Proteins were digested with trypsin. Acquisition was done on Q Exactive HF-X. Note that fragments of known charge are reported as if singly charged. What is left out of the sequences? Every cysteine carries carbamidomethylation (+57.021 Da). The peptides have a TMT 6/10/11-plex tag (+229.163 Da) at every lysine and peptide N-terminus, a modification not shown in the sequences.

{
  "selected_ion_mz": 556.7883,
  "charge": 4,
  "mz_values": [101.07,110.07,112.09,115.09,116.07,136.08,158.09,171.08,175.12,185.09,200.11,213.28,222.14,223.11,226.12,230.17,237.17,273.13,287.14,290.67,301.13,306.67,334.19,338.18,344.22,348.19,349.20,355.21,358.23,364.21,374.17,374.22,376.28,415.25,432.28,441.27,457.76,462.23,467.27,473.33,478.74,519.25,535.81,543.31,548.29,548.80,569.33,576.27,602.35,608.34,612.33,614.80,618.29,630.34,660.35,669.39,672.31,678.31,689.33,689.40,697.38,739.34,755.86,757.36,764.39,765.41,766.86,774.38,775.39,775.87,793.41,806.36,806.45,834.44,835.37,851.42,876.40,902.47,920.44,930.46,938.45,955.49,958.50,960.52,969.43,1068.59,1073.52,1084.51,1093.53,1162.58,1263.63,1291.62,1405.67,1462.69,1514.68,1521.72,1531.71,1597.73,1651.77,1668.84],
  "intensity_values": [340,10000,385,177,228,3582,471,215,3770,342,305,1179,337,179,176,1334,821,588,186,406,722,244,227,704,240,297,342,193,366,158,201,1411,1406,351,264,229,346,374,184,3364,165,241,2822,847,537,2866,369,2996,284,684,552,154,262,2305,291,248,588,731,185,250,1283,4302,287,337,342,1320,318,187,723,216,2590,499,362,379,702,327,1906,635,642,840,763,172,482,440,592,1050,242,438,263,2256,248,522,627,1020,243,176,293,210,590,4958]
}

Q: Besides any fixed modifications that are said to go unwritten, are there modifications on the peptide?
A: No, nothing to report.

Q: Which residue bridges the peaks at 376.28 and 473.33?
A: The difference is 97.05, which corresponds to proline (P), residue mass 97.05.

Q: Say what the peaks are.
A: imm. H (110.07); y2 (473.33); b8 (1162.58); y1 (376.28); whole tag (230.17); b11 (1462.69); y2 2+ (237.17); b10 (1405.67); b9 (1291.62); b6 (960.52); b3-NH3 2+ (290.67); imm. R-NH3 (112.09); b12-NH3 2+ (766.86); b12-H2O (1531.71); a9 (1263.63); b1 (344.22); y7 2+ (467.27)

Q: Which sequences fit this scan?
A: NRPEPHSDENGSTTPK - 95%

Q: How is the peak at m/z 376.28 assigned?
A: The ion y1 accounts for m/z 376.28: the last residue (K), charge 1+.

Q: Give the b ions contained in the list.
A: b1, b6, b8, b9, b10 and b11.